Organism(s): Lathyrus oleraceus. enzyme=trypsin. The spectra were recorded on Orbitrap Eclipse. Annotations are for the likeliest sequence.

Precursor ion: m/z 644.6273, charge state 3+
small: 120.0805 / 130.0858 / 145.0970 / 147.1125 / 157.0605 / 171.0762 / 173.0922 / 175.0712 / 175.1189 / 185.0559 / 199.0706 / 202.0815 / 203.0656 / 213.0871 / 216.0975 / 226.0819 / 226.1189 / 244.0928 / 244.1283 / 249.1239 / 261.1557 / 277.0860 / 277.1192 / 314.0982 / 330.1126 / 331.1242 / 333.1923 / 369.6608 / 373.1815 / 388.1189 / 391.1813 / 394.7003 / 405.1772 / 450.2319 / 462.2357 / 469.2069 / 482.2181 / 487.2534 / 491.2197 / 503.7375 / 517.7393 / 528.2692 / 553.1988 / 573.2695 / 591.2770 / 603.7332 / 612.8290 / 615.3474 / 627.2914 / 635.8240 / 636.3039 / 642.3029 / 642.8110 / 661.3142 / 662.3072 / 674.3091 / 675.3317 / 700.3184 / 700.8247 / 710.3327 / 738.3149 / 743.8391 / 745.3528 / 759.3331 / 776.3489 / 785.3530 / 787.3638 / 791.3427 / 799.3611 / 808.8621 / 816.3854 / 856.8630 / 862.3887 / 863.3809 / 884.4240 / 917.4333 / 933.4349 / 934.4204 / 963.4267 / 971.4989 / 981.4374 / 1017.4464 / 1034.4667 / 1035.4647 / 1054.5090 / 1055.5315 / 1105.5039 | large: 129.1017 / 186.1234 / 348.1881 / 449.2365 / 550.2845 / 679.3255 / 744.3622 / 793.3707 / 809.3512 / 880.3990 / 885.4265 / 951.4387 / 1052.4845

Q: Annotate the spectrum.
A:
147.1125,y(1) +K
261.1557,y(2) +N
348.1881,y(3) +S
449.2365,y(4) +T
550.2845,y(5) +T
679.3255,y(6) +E
793.3707,y(7) +N
951.4387,y(9) +AS
186.1234,b(2) +GK
333.1923,b(3) +F
462.2357,b(4) +E
591.2770,b(5) +E
738.3149,b(6) +M[Oxidation]
369.6608,b(6)++
809.3512,b(7) +A
405.1772,b(7)++
981.4374,b(9) +AT
491.2197,b(9)++
129.1017,y(1)-H2O
130.0858,y(1)-NH3
244.1283,y(2)-NH3
661.3142,y(6)-H2O
662.3072,y(6)-NH3
776.3489,y(7)-NH3
863.3809,y(8)-NH3
933.4349,y(9)-H2O
934.4204,y(9)-NH3
1105.5039,y(11)-H2O
573.2695,b(5)-H2O
745.3528,b(7)-CH4SO
791.3427,b(7)-H2O
816.3854,b(8)-CH4SO
917.4333,b(9)-CH4SO
963.4267,b(9)-H2O
482.2181,b(9)-H2O++
1034.4667,b(10)-H2O
517.7393,b(10)-H2O++
145.0970,int. AT-CO
173.0922,int. AT
202.0815,int. SN
216.0975,int. NE-CO
226.0819,int. NE-H2O
244.0928,int. NE
249.1239,int. FE-CO
277.0860,int. EM[Oxidation]
277.1192,int. FE
331.1242,int. SNE
553.1988,int. FEEM[Oxidation]
120.0805,imm(F)

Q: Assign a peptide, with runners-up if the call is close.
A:
* GKFEEM[Oxidation]AATASNETTSNK (near certain)

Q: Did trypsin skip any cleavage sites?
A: 1, C-terminal to K2.

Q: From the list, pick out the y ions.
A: y1, y2, y3, y4, y5, y6, y7 and y9.

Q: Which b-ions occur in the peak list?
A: b2, b3, b4, b5, b6, b7 and b9.